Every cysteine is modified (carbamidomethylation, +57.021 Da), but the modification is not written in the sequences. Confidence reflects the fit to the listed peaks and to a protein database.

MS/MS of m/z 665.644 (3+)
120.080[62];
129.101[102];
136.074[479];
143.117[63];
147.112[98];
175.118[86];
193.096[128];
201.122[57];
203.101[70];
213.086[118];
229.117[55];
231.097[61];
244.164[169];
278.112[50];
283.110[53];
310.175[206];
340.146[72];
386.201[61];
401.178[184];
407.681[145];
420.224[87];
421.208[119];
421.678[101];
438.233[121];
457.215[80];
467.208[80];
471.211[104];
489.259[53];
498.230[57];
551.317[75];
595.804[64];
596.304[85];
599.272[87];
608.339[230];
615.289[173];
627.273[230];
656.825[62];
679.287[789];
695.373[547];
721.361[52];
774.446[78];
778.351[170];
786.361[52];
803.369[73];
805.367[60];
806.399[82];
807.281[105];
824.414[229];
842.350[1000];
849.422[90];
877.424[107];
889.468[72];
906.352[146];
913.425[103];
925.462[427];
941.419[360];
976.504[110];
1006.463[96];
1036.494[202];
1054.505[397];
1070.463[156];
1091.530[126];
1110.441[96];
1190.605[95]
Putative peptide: M[Oxidation]RYPDYVETESGLQYK
Confidence: 99%
Molecular formula: C88H131N21O30S
Monoisotopic mass: 1993.9091 Da
Matched intensity: 72%
Bonds covered: 12 of 15
Source protein: peptidylprolyl isomerase (KIW84_036278, A0A9D4Y465)
Observed mass: 1993.910 Da
Stretches of unproven order: M1-Y3, P4-D5
Assignments: b6 at 842.350, b5 at 679.287, y6 at 695.373, Imm-Y at 136.074, y8 at 925.462, y9 at 1054.505, b7 at 941.419, y5 at 608.339, y7 at 824.414, y2 at 310.175, y9-18 at 1036.494, b5-64 at 615.289, b6-64 at 778.351, b8 at 1070.463, y3 at 438.233, y3-17 at 421.208, int PD at 213.086, b7-64 at 877.424, b7(2+) at 471.211, a7 at 913.425, y1-18 at 129.101, b6(2+) at 421.678, y1 at 147.112, b8-64 at 1006.463, y3-18 at 420.224, y7-18 at 806.399, b3 at 467.208, y4 at 551.317, b5(2+) at 340.146, int ET-28 at 203.101, int ET at 231.097, int SGLQ at 386.201, int VE-28 at 201.122, int VE at 229.117

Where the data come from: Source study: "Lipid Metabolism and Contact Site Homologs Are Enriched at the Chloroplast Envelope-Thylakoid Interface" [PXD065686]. The sample comes from Lathyrus oleraceus. Sample conditions: material: chloroplast membrane fraction; extract: sucrose gradient membrane fraction, in-gel tryptic digest. The protease used was trypsin. Source instrument: Orbitrap Eclipse.